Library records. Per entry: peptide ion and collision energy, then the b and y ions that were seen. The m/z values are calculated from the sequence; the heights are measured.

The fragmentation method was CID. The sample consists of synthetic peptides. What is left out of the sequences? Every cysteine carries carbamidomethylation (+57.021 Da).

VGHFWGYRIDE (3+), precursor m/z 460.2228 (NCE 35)
moz:147.582 int:1 ann:b3(2+)
moz:148.060 int:14 ann:y1
moz:157.097 int:1 ann:b2
moz:221.116 int:1 ann:b4(2+)
moz:263.087 int:13 ann:y2
moz:294.156 int:5 ann:b3
moz:314.156 int:42 ann:b5(2+)
moz:342.666 int:12 ann:b6(2+)
moz:348.172 int:7 ann:y5(2+)
moz:376.171 int:12 ann:y3
moz:376.682 int:12 ann:y6(2+)
moz:424.198 int:15 ann:b7(2+)
moz:441.224 int:11 ann:b4
moz:469.722 int:3 ann:y7(2+)
moz:502.248 int:42 ann:b8(2+)
moz:532.273 int:22 ann:y4
moz:543.256 int:5 ann:y8(2+)
moz:558.791 int:49 ann:b9(2+)
moz:611.786 int:3 ann:y9(2+)
moz:616.304 int:100 ann:b10(2+)
moz:627.304 int:9 ann:b5
moz:640.296 int:70 ann:y10(2+)
moz:684.325 int:8 ann:b6
moz:695.336 int:22 ann:y5
moz:752.357 int:36 ann:y6
moz:847.389 int:1 ann:b7
moz:938.437 int:3 ann:y7
moz:1003.490 int:1 ann:b8
moz:1085.505 int:2 ann:y8

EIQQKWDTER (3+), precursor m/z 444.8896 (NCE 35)
moz:175.119 int:3 ann:y1
moz:203.108 int:4 ann:y3(2+)
moz:243.134 int:9 ann:b2
moz:260.622 int:7 ann:y4(2+)
moz:304.162 int:6 ann:y2
moz:314.177 int:1 ann:b5(2+)
moz:371.193 int:1 ann:b3
moz:405.209 int:48 ann:y3
moz:407.216 int:4 ann:b6(2+)
moz:417.709 int:90 ann:y6(2+)
moz:464.730 int:6 ann:b7(2+)
moz:481.738 int:100 ann:y7(2+)
moz:499.251 int:1 ann:b4
moz:515.254 int:3 ann:b8(2+)
moz:520.236 int:74 ann:y4
moz:545.767 int:54 ann:y8(2+)
moz:579.775 int:2 ann:b9(2+)
moz:602.309 int:3 ann:y9(2+)
moz:627.346 int:1 ann:b5
moz:706.315 int:9 ann:y5

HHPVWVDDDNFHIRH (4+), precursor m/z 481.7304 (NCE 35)
moz:142.425 int:1 ann:y3(3+)
moz:156.077 int:6 ann:y1
moz:157.754 int:1 ann:b4(3+)
moz:188.112 int:1 ann:y4(3+)
moz:213.135 int:1 ann:y3(2+)
moz:219.780 int:1 ann:b5(3+)
moz:236.127 int:13 ann:b4(2+)
moz:237.135 int:1 ann:y5(3+)
moz:252.803 int:1 ann:b6(3+)
moz:275.125 int:19 ann:b2
moz:275.149 int:19 ann:y6(3+)
moz:281.664 int:1 ann:y4(2+)
moz:312.178 int:2 ann:y2
moz:313.491 int:1 ann:y7(3+)
moz:329.166 int:27 ann:b5(2+)
moz:329.487 int:27 ann:b8(3+)
moz:351.834 int:1 ann:y8(3+)
moz:355.198 int:1 ann:y5(2+)
moz:367.830 int:1 ann:b9(3+)
moz:372.178 int:1 ann:b3
moz:378.701 int:20 ann:b6(2+)
moz:390.176 int:2 ann:y9(3+)
moz:405.844 int:1 ann:b10(3+)
moz:412.220 int:6 ann:y6(2+)
moz:423.199 int:18 ann:y10(3+)
moz:425.262 int:4 ann:y3
moz:436.214 int:7 ann:b7(2+)
moz:454.867 int:1 ann:b11(3+)
moz:469.733 int:10 ann:y7(2+)
moz:471.246 int:30 ann:b4
moz:493.728 int:1 ann:b8(2+)
moz:500.553 int:2 ann:b12(3+)
moz:518.248 int:2 ann:y12(3+)
moz:527.247 int:20 ann:y8(2+)
moz:538.248 int:1 ann:b13(3+)
moz:550.599 int:21 ann:y13(3+)
moz:562.321 int:3 ann:y4
moz:584.760 int:74 ann:y9(2+)
moz:590.282 int:14 ann:b14(3+)
moz:596.285 int:12 ann:y14(3+)
moz:608.263 int:1 ann:b10(2+)
moz:634.294 int:69 ann:y10(2+)
moz:657.326 int:19 ann:b5
moz:681.797 int:1 ann:b11(2+)
moz:709.389 int:1 ann:y5
moz:727.334 int:100 ann:y11(2+)
moz:756.394 int:1 ann:b6
moz:823.432 int:1 ann:y6
moz:825.395 int:1 ann:y13(2+)
moz:871.421 int:1 ann:b7
moz:938.459 int:1 ann:y7
moz:1053.486 int:1 ann:y8
moz:1168.513 int:1 ann:y9

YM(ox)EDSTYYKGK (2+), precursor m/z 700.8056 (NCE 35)
moz:204.134 int:5 ann:y2
moz:311.106 int:22 ann:b2
moz:332.229 int:11 ann:y3
moz:380.205 int:1 ann:y6(2+)
moz:423.721 int:1 ann:y7(2+)
moz:440.149 int:8 ann:b3
moz:481.235 int:1 ann:y8(2+)
moz:495.293 int:22 ann:y4
moz:545.756 int:10 ann:y9(2+)
moz:555.176 int:25 ann:b4
moz:619.274 int:36 ann:y10(2+)
moz:627.753 int:1 ann:b10(2+)
moz:642.208 int:4 ann:b5
moz:658.356 int:17 ann:y5
moz:743.255 int:2 ann:b6
moz:759.404 int:15 ann:y6
moz:846.436 int:58 ann:y7
moz:906.319 int:5 ann:b7
moz:961.463 int:37 ann:y8
moz:1069.382 int:7 ann:b8
moz:1090.505 int:100 ann:y9
moz:1197.477 int:6 ann:b9
moz:1237.541 int:3 ann:y10
moz:1254.498 int:4 ann:b10

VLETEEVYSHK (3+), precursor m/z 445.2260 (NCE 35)
moz:142.589 int:1 ann:y2(2+)
moz:147.113 int:1 ann:y1
moz:186.106 int:3 ann:y3(2+)
moz:213.160 int:18 ann:b2
moz:267.637 int:1 ann:y4(2+)
moz:284.172 int:1 ann:y2
moz:317.171 int:3 ann:y5(2+)
moz:342.202 int:2 ann:b3
moz:371.204 int:2 ann:y3
moz:381.693 int:2 ann:y6(2+)
moz:443.250 int:1 ann:b4
moz:446.214 int:1 ann:y7(2+)
moz:534.267 int:6 ann:y4
moz:561.259 int:100 ann:y9(2+)
moz:572.293 int:1 ann:b5
moz:594.283 int:1 ann:b10(2+)
moz:617.801 int:58 ann:y10(2+)
moz:633.336 int:2 ann:y5
moz:701.335 int:3 ann:b6
moz:762.378 int:1 ann:y6
moz:800.404 int:1 ann:b7
moz:891.421 int:1 ann:y7
moz:963.467 int:1 ann:b8
moz:992.468 int:1 ann:y8
moz:1050.499 int:1 ann:b9